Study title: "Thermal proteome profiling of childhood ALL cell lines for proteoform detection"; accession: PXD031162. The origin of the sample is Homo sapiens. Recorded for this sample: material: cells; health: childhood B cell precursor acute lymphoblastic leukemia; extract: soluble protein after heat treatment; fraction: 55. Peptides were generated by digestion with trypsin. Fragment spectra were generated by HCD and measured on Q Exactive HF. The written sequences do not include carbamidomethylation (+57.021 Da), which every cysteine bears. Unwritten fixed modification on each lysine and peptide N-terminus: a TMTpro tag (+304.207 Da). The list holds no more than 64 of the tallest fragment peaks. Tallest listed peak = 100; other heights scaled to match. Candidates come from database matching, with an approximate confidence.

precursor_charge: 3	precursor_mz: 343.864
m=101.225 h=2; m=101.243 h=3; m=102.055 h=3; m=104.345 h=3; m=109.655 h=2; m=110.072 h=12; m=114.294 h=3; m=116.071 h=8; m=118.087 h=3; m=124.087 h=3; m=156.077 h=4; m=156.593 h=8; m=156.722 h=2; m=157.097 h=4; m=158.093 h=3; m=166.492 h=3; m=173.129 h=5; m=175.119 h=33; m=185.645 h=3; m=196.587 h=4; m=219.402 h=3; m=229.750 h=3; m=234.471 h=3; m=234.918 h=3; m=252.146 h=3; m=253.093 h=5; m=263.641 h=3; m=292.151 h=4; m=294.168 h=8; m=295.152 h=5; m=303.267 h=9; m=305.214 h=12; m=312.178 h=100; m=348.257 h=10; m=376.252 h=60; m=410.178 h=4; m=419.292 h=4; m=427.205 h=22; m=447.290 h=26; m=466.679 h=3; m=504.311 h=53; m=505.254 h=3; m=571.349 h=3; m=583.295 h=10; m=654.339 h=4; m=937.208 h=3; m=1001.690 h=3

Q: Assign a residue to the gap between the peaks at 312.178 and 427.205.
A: The residue matching the gap of 115.027 is aspartate (D), residue mass 115.027.

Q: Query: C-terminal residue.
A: R (arginine).

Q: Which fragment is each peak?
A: y_1+ (175.119), y_2+ (312.178), y_2++ (156.593), y_3+ (427.205), y_4++ (263.641), y_5+ (583.295), y_5++ (292.151), y_6+ (654.339), b_1+ (376.252), b_2+ (447.290), b_3+ (504.311), y_1-NH3+ (158.093), y_2-H2O+ (294.168), y_2-NH3+ (295.152), y_3-NH3+ (410.178), a_1+ (348.257), a_2+ (419.292), int(GV) (157.097), int(DH) (253.093), imm(H) (110.072), tag ion (305.214)

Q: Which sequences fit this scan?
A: AAGVDHR (99%)

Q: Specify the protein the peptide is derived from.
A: Proteasome subunit beta type-9 (PSMB9, P28065), residues 200 to 206.

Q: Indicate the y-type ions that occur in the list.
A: y1, y2, y3, y4, y5 and y6.